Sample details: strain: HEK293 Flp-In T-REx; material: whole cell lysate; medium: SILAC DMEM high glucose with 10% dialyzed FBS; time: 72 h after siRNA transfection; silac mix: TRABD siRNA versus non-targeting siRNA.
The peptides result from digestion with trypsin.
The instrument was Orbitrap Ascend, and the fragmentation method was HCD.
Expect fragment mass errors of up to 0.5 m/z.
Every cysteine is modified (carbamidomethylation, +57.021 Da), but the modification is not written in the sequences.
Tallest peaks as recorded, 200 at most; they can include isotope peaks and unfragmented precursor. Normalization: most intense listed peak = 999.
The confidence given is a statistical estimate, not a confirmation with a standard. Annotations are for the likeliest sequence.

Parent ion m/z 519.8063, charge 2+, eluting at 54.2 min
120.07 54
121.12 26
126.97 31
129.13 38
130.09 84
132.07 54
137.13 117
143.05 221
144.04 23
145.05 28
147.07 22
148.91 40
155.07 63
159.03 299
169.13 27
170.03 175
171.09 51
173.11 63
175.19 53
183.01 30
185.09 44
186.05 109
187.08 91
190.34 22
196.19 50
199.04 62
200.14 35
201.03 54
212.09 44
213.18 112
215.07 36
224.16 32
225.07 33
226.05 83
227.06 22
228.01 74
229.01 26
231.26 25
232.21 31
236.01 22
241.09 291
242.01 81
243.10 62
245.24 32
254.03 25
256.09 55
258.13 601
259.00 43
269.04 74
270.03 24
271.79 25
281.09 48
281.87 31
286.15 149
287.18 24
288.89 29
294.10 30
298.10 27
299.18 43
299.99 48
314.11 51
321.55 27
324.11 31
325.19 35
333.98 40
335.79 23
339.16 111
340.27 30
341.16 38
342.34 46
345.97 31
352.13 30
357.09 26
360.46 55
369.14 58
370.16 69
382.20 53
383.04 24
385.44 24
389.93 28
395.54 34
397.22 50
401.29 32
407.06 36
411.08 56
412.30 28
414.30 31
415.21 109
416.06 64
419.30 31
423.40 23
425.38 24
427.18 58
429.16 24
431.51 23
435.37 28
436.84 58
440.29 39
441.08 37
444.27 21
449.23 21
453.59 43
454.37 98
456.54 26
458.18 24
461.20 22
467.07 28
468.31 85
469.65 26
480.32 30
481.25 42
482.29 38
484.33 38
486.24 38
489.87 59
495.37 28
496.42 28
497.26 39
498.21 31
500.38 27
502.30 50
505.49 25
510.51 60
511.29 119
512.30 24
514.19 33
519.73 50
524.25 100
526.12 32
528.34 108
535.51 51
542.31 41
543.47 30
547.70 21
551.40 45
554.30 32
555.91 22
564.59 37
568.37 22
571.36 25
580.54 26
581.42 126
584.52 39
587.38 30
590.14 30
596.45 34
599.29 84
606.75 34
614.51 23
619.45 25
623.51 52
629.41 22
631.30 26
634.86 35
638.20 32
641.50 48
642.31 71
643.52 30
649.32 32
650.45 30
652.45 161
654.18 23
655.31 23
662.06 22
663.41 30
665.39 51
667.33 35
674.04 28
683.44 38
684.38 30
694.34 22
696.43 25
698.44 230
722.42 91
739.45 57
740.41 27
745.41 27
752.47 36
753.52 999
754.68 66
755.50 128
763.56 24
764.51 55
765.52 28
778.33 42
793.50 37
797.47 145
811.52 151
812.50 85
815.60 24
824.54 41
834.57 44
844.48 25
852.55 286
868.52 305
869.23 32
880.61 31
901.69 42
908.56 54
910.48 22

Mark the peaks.
226.05 [y2 +AK[+8.0142]]; 339.16 [y3 +L]; 468.31 [y4 +E]; 581.42 [y5 +L]; 652.45 [y6 +A]; 753.52 [y7 +T]; 852.55 [y8 +V]; 286.15 [b2 +WV]; 571.36 [b5 +TAL]; 137.13 [y1-H2O]; 440.29 [b4-H2O]; 258.13 [a2]; 754.68 [y7 iso1]

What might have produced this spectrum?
{"WVTALELAK[+8.0142]": "secure"}

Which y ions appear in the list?
y2, y3, y4, y5, y6, y7 and y8.

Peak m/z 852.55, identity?
The ion y8 gives the peak at m/z 852.55; it corresponds to the last 8 residues (VTALELAK), charge 1+.

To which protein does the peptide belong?
Oxysterol-binding protein 1 (OSBP, P22059), residues 172 to 180.

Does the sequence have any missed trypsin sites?
It has none.